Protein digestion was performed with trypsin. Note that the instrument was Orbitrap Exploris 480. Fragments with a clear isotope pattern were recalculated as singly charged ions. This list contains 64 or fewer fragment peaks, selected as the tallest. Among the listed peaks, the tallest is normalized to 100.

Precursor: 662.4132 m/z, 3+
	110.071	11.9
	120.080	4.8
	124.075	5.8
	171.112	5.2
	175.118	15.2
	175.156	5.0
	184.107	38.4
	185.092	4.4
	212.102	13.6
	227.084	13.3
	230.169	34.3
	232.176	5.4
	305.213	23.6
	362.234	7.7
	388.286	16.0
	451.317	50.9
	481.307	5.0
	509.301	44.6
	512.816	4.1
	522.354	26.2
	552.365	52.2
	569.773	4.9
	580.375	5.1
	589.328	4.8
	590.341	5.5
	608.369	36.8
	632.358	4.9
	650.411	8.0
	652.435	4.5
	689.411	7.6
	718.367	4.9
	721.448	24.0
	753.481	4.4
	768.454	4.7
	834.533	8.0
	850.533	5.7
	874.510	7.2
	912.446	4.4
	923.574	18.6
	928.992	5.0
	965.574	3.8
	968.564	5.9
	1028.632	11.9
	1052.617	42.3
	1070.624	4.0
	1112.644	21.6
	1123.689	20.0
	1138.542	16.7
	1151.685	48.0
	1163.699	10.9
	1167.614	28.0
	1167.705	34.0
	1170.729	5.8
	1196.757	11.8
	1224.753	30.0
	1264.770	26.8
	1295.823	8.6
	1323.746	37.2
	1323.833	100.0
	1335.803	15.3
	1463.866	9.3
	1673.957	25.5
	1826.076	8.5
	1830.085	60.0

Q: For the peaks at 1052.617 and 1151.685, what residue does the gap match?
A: Observed 99.068, residue mass 99.068, matched to valine (V).

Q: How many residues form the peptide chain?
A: Peptide length = 10 residues.

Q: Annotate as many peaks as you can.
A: 451.317 [y1], 522.354 [y2], 650.411 [y3], 721.448 [y4], 834.533 [y5], 1052.617 [b4], 1151.685 [b5], 1264.770 [b6], 1335.803 [b7], 1463.866 [b8], 1123.689 [a5], 305.213 [intact tag]

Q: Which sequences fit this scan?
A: [TMTpro]-K[TMTpro]AEDVIAQAK[TMTpro] (confidence 0.98)

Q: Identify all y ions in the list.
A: y1, y2, y3, y4 and y5.

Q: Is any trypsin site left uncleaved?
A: Uncut after K1; total 1.

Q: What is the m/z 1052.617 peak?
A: The ion at m/z 1052.617 is b4, corresponding to the first 4 residues (KAED), charge 1+.